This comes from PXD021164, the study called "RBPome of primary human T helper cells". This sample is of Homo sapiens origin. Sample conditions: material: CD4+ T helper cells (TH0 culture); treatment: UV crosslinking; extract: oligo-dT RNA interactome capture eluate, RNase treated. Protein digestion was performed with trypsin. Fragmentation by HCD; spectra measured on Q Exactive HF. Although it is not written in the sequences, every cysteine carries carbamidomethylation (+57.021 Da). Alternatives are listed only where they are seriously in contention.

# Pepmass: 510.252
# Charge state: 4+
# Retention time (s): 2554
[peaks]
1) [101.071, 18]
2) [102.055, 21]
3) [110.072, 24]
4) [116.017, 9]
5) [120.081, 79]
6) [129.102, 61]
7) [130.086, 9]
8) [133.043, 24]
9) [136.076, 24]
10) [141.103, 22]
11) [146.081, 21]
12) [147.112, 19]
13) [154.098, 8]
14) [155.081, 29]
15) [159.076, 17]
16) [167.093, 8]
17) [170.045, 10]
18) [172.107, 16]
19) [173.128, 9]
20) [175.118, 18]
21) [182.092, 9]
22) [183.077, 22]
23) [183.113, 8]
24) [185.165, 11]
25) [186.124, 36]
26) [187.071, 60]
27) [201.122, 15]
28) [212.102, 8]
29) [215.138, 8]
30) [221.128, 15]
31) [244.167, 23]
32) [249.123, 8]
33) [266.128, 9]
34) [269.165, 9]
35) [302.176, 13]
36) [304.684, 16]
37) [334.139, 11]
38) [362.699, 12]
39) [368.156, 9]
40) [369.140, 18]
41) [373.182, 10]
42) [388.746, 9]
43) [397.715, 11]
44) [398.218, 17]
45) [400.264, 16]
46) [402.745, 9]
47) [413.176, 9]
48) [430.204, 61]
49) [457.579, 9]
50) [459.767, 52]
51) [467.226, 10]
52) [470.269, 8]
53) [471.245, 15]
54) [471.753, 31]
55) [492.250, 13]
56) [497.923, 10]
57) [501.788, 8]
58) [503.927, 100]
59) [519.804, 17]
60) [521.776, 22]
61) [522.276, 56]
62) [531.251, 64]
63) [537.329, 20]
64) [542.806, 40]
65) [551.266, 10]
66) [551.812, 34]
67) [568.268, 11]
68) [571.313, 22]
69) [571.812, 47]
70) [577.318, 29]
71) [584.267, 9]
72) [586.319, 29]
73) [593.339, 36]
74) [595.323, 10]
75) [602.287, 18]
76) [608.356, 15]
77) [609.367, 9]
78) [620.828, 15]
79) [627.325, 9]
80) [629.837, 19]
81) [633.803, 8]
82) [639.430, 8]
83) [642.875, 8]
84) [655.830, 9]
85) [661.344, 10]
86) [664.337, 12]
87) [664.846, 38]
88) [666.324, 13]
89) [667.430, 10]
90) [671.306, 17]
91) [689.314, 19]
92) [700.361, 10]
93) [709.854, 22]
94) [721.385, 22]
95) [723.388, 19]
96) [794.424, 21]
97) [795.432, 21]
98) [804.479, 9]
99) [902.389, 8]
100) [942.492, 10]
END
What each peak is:
mz,ion
101.07,imm. Q
110.07,imm. H
120.08,b2-NH3²⁺
133.04,imm. C(cam)
175.12,y1
212.10,int(GGP)
266.13,y5²⁺
373.18,y3
402.75,b7²⁺
413.18,y4-NH3
430.20,y4
459.77,b9²⁺
531.25,y5
542.81,b11-H2O²⁺
551.81,b11²⁺
586.32,b12-H2O²⁺
595.32,b12²⁺
602.29,y6
639.43,a6
667.43,b6
671.31,y7-H2O
689.31,y7
709.85,b14-H2O²⁺
804.48,b7
What it could be:
1. RVLGQLHGGPSSCSATGTN(-17.03)R [70%]